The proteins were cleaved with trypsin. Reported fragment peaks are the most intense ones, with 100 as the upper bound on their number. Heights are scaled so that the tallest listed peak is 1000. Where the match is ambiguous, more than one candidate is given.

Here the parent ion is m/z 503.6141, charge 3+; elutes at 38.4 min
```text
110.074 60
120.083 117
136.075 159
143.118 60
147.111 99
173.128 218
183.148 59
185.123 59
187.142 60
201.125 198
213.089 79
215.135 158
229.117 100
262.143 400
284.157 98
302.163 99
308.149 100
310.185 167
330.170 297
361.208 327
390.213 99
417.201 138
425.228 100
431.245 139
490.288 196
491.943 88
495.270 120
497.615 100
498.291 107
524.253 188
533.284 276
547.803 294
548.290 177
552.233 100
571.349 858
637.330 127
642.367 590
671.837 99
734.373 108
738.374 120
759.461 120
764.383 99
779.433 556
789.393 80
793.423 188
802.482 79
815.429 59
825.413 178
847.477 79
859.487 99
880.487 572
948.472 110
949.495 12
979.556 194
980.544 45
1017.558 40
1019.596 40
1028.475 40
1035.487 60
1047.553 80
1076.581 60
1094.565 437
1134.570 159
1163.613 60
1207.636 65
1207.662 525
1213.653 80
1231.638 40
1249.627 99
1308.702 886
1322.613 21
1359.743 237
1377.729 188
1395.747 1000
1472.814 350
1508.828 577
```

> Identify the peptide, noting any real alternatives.
  LSTLDVTHAPLVDK | near certain

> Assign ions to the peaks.
imm(H) 110.074; y1 147.111; a2 173.128; TL-CO internal 187.142; b2 201.125; TL internal 215.135; LD internal 229.117; y2 262.143; b3-H2O 284.157; b3 302.163; TLD internal 330.170; y3 361.208; y7²⁺ 390.213; STLD internal 417.201; b8-H2O²⁺ 425.228; y9²⁺ 490.288; precursor-H2O³⁺ 497.615; y10²⁺ 547.803; y5 571.349; y6 642.367; y7 779.433; y8 880.487; y9 979.556; y9 iso1 980.544; b10-H2O 1017.558; y10-H2O 1076.581; y10 1094.565; y11 1207.662; y12 1308.702; y13-H2O 1377.729; y13 1395.747; precursor 1508.828

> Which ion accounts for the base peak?
The ion at m/z 1395.747 is y13, corresponding to the last 13 residues (STLDVTHAPLVDK), charge 1+.